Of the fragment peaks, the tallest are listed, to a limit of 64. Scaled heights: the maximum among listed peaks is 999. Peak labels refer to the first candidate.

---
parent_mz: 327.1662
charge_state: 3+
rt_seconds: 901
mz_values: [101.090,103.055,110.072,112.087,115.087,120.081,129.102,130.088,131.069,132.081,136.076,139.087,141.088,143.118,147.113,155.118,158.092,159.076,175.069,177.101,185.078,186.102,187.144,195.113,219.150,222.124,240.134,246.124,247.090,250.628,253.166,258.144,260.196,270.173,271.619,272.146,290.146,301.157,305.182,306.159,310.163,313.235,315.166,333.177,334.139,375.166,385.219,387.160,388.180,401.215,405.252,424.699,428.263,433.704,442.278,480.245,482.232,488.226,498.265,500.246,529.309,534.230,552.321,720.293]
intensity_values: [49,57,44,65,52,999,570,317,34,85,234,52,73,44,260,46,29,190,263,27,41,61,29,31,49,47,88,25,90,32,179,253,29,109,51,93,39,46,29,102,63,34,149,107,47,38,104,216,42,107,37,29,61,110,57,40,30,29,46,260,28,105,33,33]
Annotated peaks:
112.087	imm. R-NH3
120.081	imm. F
129.102	y1-H2O
130.088	y1-NH3
147.113	y1
250.628	b4++
253.166	b2-NH3
315.166	y2-H2O
333.177	y2
385.219	b3
387.160	int(RDD)
424.699	y6-H2O++
433.704	y6++
480.245	y3
482.232	b4-H2O
500.246	b4
534.230	int(RDDF)
Best hit: LRDDFE[+57.0215]K (prob. 90%)
Modified residues: carbamidomethylation on E6
Elemental formula: C42H66N12O15
Theoretical neutral mass: 978.4771 Da
Precursor error: -0.3 ppm
Intensity explained: 53%
Bond coverage: 5 of 6
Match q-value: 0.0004
Protein: Thyroid hormone receptor-associated protein 3 (THRAP3, Q9Y2W1)
Neutral mass: 978.477 Da
Residues whose order the peaks leave open: R2-D3

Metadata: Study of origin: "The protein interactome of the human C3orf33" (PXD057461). The sample comes from Homo sapiens. Conditions of this sample: strain: U2OS; material: cells; genotype: stable expression of 3xFlag-tagged C3orf33; treatment: anti-Flag affinity purification; medium: DMEM high glucose with 10% FBS; extract: anti-Flag bead eluate (3xFlag peptide competition). Enzyme: trypsin. MS/MS acquired on Q Exactive.